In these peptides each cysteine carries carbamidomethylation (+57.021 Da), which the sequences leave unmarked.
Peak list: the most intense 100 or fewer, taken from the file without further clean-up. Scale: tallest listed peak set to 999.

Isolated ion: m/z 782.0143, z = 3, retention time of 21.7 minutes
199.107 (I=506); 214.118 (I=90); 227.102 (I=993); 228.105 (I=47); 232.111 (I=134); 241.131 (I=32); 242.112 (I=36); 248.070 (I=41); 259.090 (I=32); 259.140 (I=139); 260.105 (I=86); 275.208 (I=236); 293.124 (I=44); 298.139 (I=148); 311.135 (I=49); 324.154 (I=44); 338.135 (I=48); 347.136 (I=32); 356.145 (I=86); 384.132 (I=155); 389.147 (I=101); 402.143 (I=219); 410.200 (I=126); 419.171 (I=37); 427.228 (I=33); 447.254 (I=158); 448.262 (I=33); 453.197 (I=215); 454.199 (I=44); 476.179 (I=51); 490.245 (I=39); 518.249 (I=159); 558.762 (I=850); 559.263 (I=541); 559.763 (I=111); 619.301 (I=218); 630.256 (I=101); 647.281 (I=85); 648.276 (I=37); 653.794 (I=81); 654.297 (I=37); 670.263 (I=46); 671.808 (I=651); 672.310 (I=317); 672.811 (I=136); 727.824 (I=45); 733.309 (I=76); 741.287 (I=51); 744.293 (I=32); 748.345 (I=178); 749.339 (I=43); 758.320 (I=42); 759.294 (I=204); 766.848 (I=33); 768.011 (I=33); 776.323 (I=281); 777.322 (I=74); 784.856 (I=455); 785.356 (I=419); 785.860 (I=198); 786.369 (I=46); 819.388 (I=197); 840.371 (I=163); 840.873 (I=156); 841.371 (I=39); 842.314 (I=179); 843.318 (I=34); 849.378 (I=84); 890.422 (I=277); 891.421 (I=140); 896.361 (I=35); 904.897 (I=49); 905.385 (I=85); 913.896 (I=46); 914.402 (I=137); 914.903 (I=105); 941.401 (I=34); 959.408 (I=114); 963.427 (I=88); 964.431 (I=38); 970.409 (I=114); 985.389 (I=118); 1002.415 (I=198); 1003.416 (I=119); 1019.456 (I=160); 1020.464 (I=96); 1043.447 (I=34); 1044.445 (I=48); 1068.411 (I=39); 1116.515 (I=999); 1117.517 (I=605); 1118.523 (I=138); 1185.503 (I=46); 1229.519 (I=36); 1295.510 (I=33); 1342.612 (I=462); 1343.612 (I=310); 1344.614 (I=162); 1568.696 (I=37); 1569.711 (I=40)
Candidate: [+43.0058]-KSCVEEPEPEPEAAEGDGDKK, very high, 99%
PTMs: carbamylation on the N-terminus
Elemental formula: C95H150N26O41S
Calculated mass: 2343.0172 Da
Intensity explained: 87%
Cleavages seen: 14 of 20
From protein: Hepatoma-derived growth factor (HDGF, P51858)
Residues: 106-126
Protein's organism: Homo sapiens
Precursor neutral mass: 2343.021 Da
Order taken from the database: K1-S2, P7-E8, P9-E10, G16-D17, G18-D19
Fragment matches:
199.107	int(EP-CO)
227.102	int(EP)
228.105	int(EP) isotope
232.111	int(CV-CO)
241.131	b2-H2O
242.112	b2-NH3
248.070	int(SC)
259.090	int(EE)
259.140	b2
260.105	int(CV)
275.208	y2
298.139	int(PEA)
324.154	int(PEP)
338.135	int(EEP-H2O)
347.136	int(SCV)
356.145	int(EEP)
389.147	int(CVE)
402.143	b3-NH3
410.200	y8++
419.171	b3
447.254	y4
448.262	y4 isotope
453.197	int(EPEP)
454.199	int(EPEP) isotope
476.179	int(SCVE)
558.762	y11++
559.263	y11++ isotope
559.763	y11++ 2nd isotope
619.301	y6
630.256	b5-NH3
647.281	b5
671.808	y13++
672.310	y13++ isotope
672.811	y13++ 2nd isotope
727.824	y14-NH3++
748.345	y7
758.320	b6-H2O
759.294	b6-NH3
776.323	b6
777.322	b6 isotope
784.856	y15++
785.356	y15++ isotope
785.860	y15++ 2nd isotope
819.388	y8
840.371	y16-H2O++
840.873	y16-H2O++ isotope
841.371	y16-H2O++ 2nd isotope
849.378	y16++
890.422	y9
891.421	y9 isotope
904.897	y17-H2O++
905.385	y17-NH3++
913.896	y17++
963.427	y18++
985.389	b8-NH3
1002.415	b8
1003.416	b8 isotope
1019.456	y10
1020.464	y10 isotope
1043.447	y19++
1116.515	y11
1117.517	y11 isotope
1118.523	y11 2nd isotope
1342.612	y13
1343.612	y13 isotope
1344.614	y13 2nd isotope
1568.696	y15
1569.711	y15 isotope

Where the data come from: The sample material stems from Homo sapiens. Experimental condition: strain: LoVo. Enzyme used for proteolysis: trypsin. Precursors were fragmented using HCD.